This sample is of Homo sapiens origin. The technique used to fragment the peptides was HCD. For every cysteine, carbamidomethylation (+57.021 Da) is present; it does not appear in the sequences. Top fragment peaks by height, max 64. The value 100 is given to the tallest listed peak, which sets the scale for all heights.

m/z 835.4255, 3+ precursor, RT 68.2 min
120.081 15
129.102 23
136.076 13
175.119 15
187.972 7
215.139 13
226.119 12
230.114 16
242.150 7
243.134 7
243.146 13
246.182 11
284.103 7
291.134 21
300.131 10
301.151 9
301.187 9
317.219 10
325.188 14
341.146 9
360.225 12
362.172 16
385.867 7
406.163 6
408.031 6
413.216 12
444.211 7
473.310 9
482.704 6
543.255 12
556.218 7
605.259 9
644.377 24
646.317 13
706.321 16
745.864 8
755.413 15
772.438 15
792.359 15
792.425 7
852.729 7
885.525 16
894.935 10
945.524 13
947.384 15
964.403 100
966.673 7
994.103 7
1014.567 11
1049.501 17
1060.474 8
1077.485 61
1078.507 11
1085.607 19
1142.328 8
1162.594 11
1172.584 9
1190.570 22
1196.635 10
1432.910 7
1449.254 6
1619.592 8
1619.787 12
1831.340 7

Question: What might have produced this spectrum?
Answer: (carb)-ERDVYEELLTQAEIQGNINKV
Confidence: 99%
Competing matches: none close

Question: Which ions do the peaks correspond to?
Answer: 136.08 Y immonium; 215.14 internal-LT; 230.11 internal-TQ; 242.15 internal-IQ; 243.13 internal-EL; 243.15 internal-NK; 246.18 y2; 300.13 internal-QGN; 301.15 internal-TQA; 360.23 y3; 413.22 internal-IQGN; 473.31 y4; 482.70 b7^2; 543.26 b4; 644.38 y6; 646.32 b10^2; 706.32 b5; 745.86 b12^2; 755.41 y7-NH3; 772.44 y7; 885.53 y8; 947.38 b7-NH3; 964.40 b7; 1014.57 y9; 1049.50 a8; 1060.47 b8-NH3; 1077.49 b8; 1085.61 y10; 1172.58 b9-H2O; 1190.57 b9; 1196.64 y11-NH3; 1619.79 b13